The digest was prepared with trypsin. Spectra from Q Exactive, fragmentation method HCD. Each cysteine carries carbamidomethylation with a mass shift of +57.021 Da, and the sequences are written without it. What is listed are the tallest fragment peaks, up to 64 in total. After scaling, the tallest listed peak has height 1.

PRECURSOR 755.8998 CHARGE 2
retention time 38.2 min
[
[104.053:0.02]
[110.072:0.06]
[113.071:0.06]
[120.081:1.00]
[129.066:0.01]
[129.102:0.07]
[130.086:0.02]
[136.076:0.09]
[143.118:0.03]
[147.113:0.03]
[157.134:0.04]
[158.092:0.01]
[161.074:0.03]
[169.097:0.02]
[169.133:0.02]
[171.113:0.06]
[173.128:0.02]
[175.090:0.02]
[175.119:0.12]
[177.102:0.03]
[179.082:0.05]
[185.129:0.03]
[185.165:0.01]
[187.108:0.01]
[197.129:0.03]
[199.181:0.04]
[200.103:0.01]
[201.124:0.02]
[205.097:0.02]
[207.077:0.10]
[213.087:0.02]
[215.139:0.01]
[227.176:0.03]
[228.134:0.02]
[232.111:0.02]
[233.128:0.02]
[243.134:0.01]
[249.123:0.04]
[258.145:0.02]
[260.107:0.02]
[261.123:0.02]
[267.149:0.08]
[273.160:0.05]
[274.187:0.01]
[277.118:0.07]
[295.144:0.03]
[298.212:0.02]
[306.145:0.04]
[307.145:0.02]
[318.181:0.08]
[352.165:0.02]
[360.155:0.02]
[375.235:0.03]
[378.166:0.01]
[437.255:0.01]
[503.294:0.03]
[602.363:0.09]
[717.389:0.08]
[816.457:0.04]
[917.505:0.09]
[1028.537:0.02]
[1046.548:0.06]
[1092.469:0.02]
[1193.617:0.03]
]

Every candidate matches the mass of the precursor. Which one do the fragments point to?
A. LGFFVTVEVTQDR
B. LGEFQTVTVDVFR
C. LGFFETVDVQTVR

(C)

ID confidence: 99%
Fragment matches: 120.08 immonium F, 143.12 a2, 158.09 y1-NH3, 171.11 b2, 173.13 int(TV-CO), 175.12 y1, 177.10 int(GF-CO), 201.12 int(TV), 205.10 int(GF), 228.13 int(VQ), 249.12 int(FE-CO), 267.15 int(FF-CO), 274.19 y2, 277.12 int(FE), 295.14 int(FF), 318.18 b3, 352.17 int(GFF), 360.16 int(FET-H2O), 375.24 y3, 378.17 int(FET), 503.29 y4, 602.36 y5, 717.39 y6, 816.46 y7, 917.51 y8, 1028.54 y9-H2O, 1046.55 y9, 1193.62 y10